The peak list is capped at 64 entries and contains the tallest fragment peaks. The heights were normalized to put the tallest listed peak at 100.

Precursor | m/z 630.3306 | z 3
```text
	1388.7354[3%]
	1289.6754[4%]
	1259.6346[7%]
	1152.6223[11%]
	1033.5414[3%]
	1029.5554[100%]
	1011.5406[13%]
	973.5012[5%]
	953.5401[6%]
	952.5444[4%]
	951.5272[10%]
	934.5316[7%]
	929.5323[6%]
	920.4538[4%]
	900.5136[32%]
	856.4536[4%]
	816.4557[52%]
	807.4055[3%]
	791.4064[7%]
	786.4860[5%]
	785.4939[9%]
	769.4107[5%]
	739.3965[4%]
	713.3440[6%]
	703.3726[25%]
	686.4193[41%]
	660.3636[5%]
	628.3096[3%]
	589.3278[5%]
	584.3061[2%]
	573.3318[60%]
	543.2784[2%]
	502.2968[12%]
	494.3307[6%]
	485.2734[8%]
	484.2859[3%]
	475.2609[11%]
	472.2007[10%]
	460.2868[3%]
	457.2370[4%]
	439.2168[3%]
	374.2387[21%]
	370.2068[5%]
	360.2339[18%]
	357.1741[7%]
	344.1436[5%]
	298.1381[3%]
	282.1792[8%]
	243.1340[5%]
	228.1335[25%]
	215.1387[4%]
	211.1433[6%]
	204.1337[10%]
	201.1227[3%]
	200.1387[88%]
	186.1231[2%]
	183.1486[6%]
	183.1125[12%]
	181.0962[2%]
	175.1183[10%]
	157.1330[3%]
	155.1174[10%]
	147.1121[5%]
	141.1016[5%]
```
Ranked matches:
#1 (+57.02)-KTQEQLALEMAELTAR - very weak, 25%
#2 K(+57.02)TQEQLALEMAELTAR - very weak, 15%
Too few site-determining ions to place the modification firmly.
Peak assignments for the first candidate: y1+ (175.1183); y4+ (460.2868); y5+ (589.3278); y6+ (660.3636); y7+ (791.4064); y8+ (920.4538); y9+ (1033.5414); b1+ (186.1231); b7+ (856.4536); b8++ (485.2734); b8-H2O+ (951.5272)

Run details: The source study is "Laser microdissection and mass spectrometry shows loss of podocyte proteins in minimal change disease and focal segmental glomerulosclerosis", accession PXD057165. Derived from Homo sapiens. Sample details: material: kidney glomeruli (laser-microdissected, FFPE biopsy); clinical group: control (time zero kidney transplant). The digestion used trypsin. The instrument was Q Exactive.